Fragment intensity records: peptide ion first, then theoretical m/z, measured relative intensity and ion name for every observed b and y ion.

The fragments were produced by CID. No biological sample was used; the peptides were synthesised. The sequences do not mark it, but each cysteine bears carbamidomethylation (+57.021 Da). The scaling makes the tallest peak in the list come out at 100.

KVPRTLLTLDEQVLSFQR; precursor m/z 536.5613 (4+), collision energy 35
#1 152.092 | 1 y2++
#2 163.115 | 1 b3++
#3 175.119 | 4 y1+
#4 194.796 | 1 b5+++
#5 225.627 | 1 y3++
#6 228.171 | 1 b2+
#7 241.166 | 1 b4++
#8 269.143 | 3 y4++
#9 270.185 | 1 b7+++
#10 303.178 | 5 y2+
#11 303.868 | 1 b8+++
#12 325.685 | 15 y5++
#13 341.562 | 1 b9+++
#14 348.232 | 1 b6++
#15 375.219 | 6 y6++
#16 379.905 | 1 b10+++
#17 404.774 | 1 b7++
#18 422.919 | 7 b11+++
#19 439.248 | 3 y7++
#20 450.246 | 20 y3+
#21 455.298 | 2 b8++
#22 465.605 | 28 b12+++
#23 498.628 | 75 b13+++
#24 503.769 | 4 y8++
#25 511.840 | 5 b9++
#26 561.283 | 1 y9++
#27 565.333 | 32 b15+++
#28 569.353 | 10 b10++
#29 582.372 | 1 b5+
#30 614.356 | 2 b16+++
#31 633.874 | 11 b11++
#32 639.358 | 2 y16+++
#33 650.362 | 40 y5+
#34 657.042 | 5 b17+++
#35 668.349 | 1 y11++
#36 672.381 | 2 y17+++
#37 695.456 | 34 b6+
#38 697.904 | 91 b12++
#39 724.891 | 1 y12++
#40 747.438 | 100 b13++
#41 749.430 | 10 y6+
#42 803.980 | 7 b14++
#43 808.540 | 1 b7+
#44 831.957 | 1 y14++
#45 847.496 | 2 b15++
#46 877.489 | 1 y7+
#47 909.588 | 1 b8+
#48 921.030 | 1 b16++
#49 958.534 | 1 y16++
#50 1006.532 | 1 y8+
#51 1022.672 | 1 b9+
#52 1121.559 | 1 y9+
#53 1137.699 | 1 b10+
#54 1266.742 | 1 b11+

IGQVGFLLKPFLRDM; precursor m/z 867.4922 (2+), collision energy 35
#1 299.171 | 4 b3+
#2 398.240 | 2 b4+
#3 421.186 | 4 y3+
#4 453.747 | 1 y7++
#5 455.261 | 1 b5+
#6 510.289 | 2 y8++
#7 527.326 | 1 b10++
#8 534.270 | 3 y4+
#9 602.330 | 5 b6+
#10 640.365 | 4 y10++
#11 657.403 | 1 b12++
#12 668.876 | 11 y11++
#13 681.339 | 4 y5+
#14 715.414 | 11 b7+
#15 718.410 | 15 y12++
#16 735.453 | 10 b13++
#17 778.392 | 100 y6+
#18 782.439 | 5 y13++
#19 792.967 | 31 b14++
#20 810.950 | 12 y14++
#21 828.498 | 14 b8+
#22 906.487 | 34 y7+
#23 956.593 | 7 b9+
#24 1019.571 | 25 y8+
#25 1053.646 | 2 b10+
#26 1132.655 | 17 y9+
#27 1200.714 | 1 b11+
#28 1279.723 | 6 y10+
#29 1313.798 | 2 b12+
#30 1336.745 | 18 y11+
#31 1435.813 | 3 y12+
#32 1469.899 | 1 b13+
#33 1620.893 | 1 y14+

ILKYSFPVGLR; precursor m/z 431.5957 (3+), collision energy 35
#1 173.116 | 1 y3++
#2 175.119 | 2 y1+
#3 178.139 | 1 b3++
#4 222.650 | 1 y4++
#5 227.175 | 7 b2+
#6 271.176 | 100 y5++
#7 288.203 | 2 y2+
#8 303.186 | 1 b5++
#9 345.224 | 41 y3+
#10 355.270 | 2 b3+
#11 376.721 | 31 b6++
#12 388.227 | 2 y7++
#13 425.247 | 12 b7++
#14 444.293 | 20 y4+
#15 469.758 | 1 y8++
#16 474.781 | 14 b8++
#17 503.292 | 2 b9++
#18 518.334 | 1 b4+
#19 533.806 | 43 y9++
#20 541.346 | 46 y5+
#21 559.834 | 1 b10++
#22 590.348 | 11 y10++
#23 605.366 | 3 b5+
#24 688.414 | 1 y6+
#25 752.434 | 30 b6+
#26 775.446 | 1 y7+
#27 849.487 | 1 b7+
#28 938.509 | 1 y8+
#29 948.555 | 1 b8+

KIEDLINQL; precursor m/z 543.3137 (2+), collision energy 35
#1 242.186 | 7 b2+
#2 260.160 | 6 y2+
#3 300.174 | 1 b5++
#4 356.716 | 5 b6++
#5 371.229 | 12 b3+
#6 374.203 | 66 y3+
#7 413.737 | 6 b7++
#8 477.766 | 51 b8++
#9 486.256 | 5 b4+
#10 487.287 | 14 y4+
#11 599.340 | 22 b5+
#12 600.372 | 8 y5+
#13 712.424 | 100 b6+
#14 715.398 | 8 y6+
#15 826.467 | 16 b7+
#16 844.441 | 2 y7+
#17 954.525 | 15 b8+
#18 957.525 | 1 y8+

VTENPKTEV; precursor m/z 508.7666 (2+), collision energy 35
#1 201.123 | 35 b2+
#2 247.129 | 3 y2+
#3 287.166 | 2 y5++
#4 330.166 | 6 b3+
#5 335.182 | 1 b6++
#6 344.187 | 1 y6++
#7 348.177 | 5 y3+
#8 385.706 | 2 b7++
#9 408.709 | 13 y7++
#10 444.209 | 42 b4+
#11 450.227 | 55 b8++
#12 459.232 | 43 y8++
#13 476.271 | 13 y4+
#14 541.262 | 3 b5+
#15 573.324 | 73 y5+
#16 669.357 | 11 b6+
#17 687.367 | 46 y6+
#18 770.404 | 14 b7+
#19 816.410 | 100 y7+
#20 899.447 | 43 b8+
#21 917.457 | 16 y8+